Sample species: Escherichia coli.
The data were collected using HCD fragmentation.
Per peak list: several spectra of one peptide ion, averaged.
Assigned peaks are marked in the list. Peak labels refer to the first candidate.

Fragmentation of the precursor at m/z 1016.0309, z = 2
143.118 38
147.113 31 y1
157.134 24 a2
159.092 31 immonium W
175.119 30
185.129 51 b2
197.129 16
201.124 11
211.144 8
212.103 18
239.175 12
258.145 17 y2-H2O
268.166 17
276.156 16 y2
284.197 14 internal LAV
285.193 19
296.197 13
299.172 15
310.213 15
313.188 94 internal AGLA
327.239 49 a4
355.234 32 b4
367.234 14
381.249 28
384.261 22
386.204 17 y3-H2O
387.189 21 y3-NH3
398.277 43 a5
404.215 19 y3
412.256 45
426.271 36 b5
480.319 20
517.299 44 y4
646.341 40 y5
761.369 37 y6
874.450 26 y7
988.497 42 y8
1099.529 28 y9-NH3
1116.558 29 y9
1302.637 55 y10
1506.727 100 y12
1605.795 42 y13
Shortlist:
1) LAGLAVGFWQNLDELQEK: 99%
Protein match: Glycerol kinase (glpK, P0A6F3); Taxon: Escherichia coli; Residues the ladder does not order: L1-A2, G3-L4, G7-F8